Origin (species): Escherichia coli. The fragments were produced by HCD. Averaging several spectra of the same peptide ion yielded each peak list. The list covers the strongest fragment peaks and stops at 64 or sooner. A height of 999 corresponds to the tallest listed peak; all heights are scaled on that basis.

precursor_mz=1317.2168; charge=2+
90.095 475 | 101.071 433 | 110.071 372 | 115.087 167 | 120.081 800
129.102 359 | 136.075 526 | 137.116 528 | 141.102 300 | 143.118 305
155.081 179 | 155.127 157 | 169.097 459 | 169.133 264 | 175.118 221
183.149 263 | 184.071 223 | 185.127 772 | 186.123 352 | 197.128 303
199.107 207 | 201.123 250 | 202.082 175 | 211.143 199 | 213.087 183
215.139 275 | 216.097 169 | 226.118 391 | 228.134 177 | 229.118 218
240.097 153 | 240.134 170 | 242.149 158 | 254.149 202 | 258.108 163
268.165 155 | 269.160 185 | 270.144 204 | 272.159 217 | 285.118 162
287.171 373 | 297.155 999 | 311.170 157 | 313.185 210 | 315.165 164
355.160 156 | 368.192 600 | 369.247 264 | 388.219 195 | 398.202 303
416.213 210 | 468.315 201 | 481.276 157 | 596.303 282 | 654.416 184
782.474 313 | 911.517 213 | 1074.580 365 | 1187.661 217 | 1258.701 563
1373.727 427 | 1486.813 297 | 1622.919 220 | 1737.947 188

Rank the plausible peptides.
#1 GSGLTPAQALDK(+8)LDALYEQSVVALR(+10) [0.99]

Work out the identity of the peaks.
297.155: b4-H2O, 185.127: y1, 368.192: internal-PAQA, 1258.701: y11, 136.075: immonium Y, 101.071: immonium Q, 1373.727: y12, 287.171: a4, 1074.580: y9, 782.474: y7, 398.202: b5-H2O, 1486.813: y13, 596.303: internal-PAQALD, 369.247: y3, 184.071: b3-H2O, 1622.919: y14, 1187.661: y10, 272.159: internal-GLT, 911.517: y8, 416.213: b5, 313.185: internal-QAL, 270.144: internal-TPA, 254.149: internal-GLT-H2O, 468.315: y4, 388.219: a5, 1737.947: y15, 654.416: y6, 202.082: b3, 315.165: b4, 481.276: internal-PAQAL

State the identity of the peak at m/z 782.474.
m/z 782.474 represents y7, namely the last 7 residues (QSVVALR), charge 1+.